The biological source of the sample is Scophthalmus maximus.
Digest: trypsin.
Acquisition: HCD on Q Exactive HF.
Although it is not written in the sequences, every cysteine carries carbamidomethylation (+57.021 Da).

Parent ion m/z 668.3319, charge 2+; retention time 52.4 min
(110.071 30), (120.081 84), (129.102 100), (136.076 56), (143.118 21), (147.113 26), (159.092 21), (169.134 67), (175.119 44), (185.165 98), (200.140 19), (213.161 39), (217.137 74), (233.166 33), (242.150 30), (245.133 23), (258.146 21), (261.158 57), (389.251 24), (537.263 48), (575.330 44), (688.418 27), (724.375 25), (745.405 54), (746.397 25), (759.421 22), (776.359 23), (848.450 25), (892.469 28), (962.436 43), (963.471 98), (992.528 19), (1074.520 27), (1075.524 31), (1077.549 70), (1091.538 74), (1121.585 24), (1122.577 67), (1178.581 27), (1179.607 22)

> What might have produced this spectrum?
{"LMQN(deam)CLWTLR": "firm, 99%"}

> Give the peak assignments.
159.092 = immonium W; 175.119 = y1; 217.137 = a2; 245.133 = b2; 389.251 = y3; 537.263 = y8-H2O 2+; 575.330 = y4; 688.418 = y5; 848.450 = y6; 963.471 = y7; 1074.520 = y8-NH3; 1075.524 = y8-NH3 13C; 1091.538 = y8

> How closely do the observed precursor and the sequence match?
Using the theoretical m/z of 668.3310, one obtains an error of +1.3 ppm.

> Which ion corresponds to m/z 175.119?
Ion y1 is the peak at m/z 175.119: the last residue (R), charge 1+.

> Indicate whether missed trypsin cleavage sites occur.
No, none.